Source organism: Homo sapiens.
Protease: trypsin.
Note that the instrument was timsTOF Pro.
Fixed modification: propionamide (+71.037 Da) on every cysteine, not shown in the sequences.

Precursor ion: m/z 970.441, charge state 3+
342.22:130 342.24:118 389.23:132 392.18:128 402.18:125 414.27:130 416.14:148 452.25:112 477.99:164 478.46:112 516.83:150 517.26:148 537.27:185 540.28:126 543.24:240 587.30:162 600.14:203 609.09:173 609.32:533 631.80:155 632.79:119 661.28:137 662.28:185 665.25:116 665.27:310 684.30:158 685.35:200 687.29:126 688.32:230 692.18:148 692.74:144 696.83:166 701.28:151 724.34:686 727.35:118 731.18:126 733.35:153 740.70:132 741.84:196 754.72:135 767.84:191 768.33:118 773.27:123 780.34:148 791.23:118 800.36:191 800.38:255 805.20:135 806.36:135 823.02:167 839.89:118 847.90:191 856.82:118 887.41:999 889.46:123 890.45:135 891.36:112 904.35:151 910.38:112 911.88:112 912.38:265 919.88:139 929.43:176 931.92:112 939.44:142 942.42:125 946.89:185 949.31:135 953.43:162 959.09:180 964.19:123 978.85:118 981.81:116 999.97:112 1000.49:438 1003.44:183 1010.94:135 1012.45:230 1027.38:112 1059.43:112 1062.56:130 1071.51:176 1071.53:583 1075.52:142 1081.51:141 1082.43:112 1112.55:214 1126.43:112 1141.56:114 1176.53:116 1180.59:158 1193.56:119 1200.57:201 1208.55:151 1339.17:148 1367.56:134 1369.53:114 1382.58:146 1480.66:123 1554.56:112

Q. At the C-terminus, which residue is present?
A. R, arginine.

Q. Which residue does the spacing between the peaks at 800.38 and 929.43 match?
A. The two peaks differ by 129.05; this matches glutamate (E), residue mass 129.04.

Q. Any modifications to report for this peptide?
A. No modification to report.

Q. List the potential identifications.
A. QLVENTDETYCIDNEALYDICFR
Confidence: 99%
Competing matches: none close

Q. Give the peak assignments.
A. 609.32 = y4+, 724.34 = y5+, 887.41 = y6+, 1000.49 = y7+, 1071.53 = y8+, 1200.57 = y9+, 685.35 = b6+, 800.38 = b7+, 929.43 = b8+, 1480.66 = b12+, 452.25 = b4-H2O+, 1012.45 = b9-H2O+, 392.18 = internal LYD

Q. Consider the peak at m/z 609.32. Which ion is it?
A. What appears at m/z 609.32 is y4+, namely the last 4 residues (ICFR), charge 1+.

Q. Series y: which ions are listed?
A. y4, y5, y6, y7, y8 and y9.

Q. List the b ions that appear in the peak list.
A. b6, b7, b8 and b12.